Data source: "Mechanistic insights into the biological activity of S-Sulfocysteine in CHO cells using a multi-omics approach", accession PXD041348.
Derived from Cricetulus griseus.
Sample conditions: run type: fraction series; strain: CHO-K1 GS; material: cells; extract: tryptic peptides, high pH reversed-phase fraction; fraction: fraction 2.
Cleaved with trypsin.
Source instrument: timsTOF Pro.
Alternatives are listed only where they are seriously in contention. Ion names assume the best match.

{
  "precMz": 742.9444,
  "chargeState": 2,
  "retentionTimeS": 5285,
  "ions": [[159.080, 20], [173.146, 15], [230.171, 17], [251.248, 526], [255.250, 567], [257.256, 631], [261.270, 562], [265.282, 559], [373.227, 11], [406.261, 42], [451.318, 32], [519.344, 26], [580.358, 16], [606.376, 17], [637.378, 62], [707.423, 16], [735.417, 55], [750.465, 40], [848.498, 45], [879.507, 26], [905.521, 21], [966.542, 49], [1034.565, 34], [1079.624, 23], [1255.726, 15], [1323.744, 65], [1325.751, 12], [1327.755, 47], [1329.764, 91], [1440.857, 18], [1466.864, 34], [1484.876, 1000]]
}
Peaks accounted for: 406.26 [b1], 451.32 [y1], 519.34 [b2], 580.36 [y2], 606.38 [b3], 637.38 [y3], 707.42 [a4], 735.42 [b4], 750.47 [y4], 848.50 [b5], 879.51 [y5], 905.52 [b6], 966.54 [y6], 1034.57 [b7], 1079.62 [y7], 1484.88 [prec]
Possible peptides:
1. [TMTpro]-TISELGEK[TMTpro] (0.90)
Elemental formula: C53[13C]14H115N11[15N]4O21
Calculated mass: 1483.8743 Da
Precursor error: -0.0 ppm
Intensity explained: 32%
Bonds covered: 7 of 7
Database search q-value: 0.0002
Measured neutral mass: 1483.874 Da
Residues whose order the peaks leave open: none